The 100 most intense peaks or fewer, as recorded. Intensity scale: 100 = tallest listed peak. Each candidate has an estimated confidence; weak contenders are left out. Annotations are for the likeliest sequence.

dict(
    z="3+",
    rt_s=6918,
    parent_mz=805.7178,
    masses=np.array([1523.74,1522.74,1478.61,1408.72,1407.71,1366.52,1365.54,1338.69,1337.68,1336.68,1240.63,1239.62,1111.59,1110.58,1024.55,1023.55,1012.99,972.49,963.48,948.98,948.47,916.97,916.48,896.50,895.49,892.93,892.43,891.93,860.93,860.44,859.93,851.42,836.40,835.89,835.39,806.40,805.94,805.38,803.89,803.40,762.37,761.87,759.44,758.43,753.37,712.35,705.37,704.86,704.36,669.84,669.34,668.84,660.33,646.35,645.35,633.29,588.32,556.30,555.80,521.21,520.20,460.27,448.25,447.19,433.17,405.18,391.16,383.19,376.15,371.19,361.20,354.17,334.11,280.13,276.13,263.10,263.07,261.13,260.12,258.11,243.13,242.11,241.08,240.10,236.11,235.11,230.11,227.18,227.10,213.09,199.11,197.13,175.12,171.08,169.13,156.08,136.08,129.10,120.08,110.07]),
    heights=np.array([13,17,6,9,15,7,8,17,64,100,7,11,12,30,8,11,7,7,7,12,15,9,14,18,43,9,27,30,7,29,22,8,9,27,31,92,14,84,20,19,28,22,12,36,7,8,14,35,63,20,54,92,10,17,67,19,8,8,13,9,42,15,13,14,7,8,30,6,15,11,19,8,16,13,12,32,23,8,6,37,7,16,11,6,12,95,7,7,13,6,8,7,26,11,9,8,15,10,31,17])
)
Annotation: 1336.68 y11+; 235.11 a2+; 668.84 y11++; 645.35 y5+; 1337.68 y11+ M+1; 704.36 y12++; 669.34 y11++ M+1; 895.49 y7+; 520.20 b4+; 258.11 internal-QE; 758.43 y6+; 704.86 y12++ M+1; 263.10 b2+; 120.08 Imm-F; 835.39 y14++; 891.93 y15++; 391.16 b3+; 1110.58 y9+; 860.44 y15-CH4SO++ M+1; 762.37 y13++ M+1; 835.89 y14++ M+1; 892.43 y15++ M+1; 175.12 y1+; 263.07 internal-M(+15.99)D; 859.93 y15-CH4SO++; 761.87 y13++; 803.89 y14-CH4SO++ M+1; 669.84 y11++ M+2; 803.40 y14-CH4SO++; 361.20 y2+; 633.29 b5+; 896.50 y7+ M+1; 1522.74 y13+; 1338.69 y11+ M+2; 110.07 Imm-H; 646.35 y5+ M+1; 334.11 internal-M(+15.99)DA; 948.47 y16++; 376.15 internal-LM(+15.99)D; 460.27 y3+; 1407.71 y12+; 705.37 y12++ M+2; 447.19 internal-LM(+15.99)DA; 916.48 y16-CH4SO++; 448.25 y7++; 227.10 internal-PE; 1523.74 y13+ M+1; 555.80 y9++; 236.11 a2+ M+1; 1111.59 y9+ M+1; 759.44 y6+ M+1; 948.98 y16++ M+1; 276.13 internal-FQ; 1023.55 y8+; 1239.62 y10+; 371.19 internal-QEL; 660.33 y11-NH3++; 836.40 y14++ M+2; 916.97 y16-CH4SO++ M+1; 1408.72 y12+ M+1; 521.21 b4+ M+1; 892.93 y15++ M+2; 1024.55 y8+ M+1; 556.30 y9++ M+1; 199.11 internal-PE-CO; 588.32 y4+; 261.13 internal-LM(+15.99); 405.18 internal-FQE; 1240.63 y10+ M+1; 227.18 internal-LL; 243.13 internal-EL; 753.37 y13-NH3++; 1012.99 y17++; 230.11 internal-QE-CO; 860.93 y15-CH4SO++ M+2; 240.10 internal-QE-H2O
Sequences that fit:
#1 DFQELLM(+15.99)DAPESQHLGQVWR (99%)
Modified residues: oxidation on M7; Chemical formula: C106H159N29O34S; Matched intensity: 82%; Backbone bonds with an ion: 18 of 19; Source protein: Retinal-specific phospholipid-transporting ATPase ABCA4 (ABCA4, F1MWM0); Position in protein: 108-127; Measured neutral mass: 2414.132 Da

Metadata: The sample derives from Bos taurus. Rod outer segments in LiP buffer, calmodulin titration, 5 min proteinase K or water, boiled, deoxycholate, TCEP/iodoacetamide, trypsin/Lys-C, C18 cleanup; Easy-nLC 1200 C18 120 min gradient, Orbitrap Exploris 480, 41-window DIA; pooled DDA for library. Sample details: material: rod outer segment membranes. The proteins were cleaved with trypsin. Fragmentation was carried out by HCD, with Orbitrap Exploris 480 as the instrument.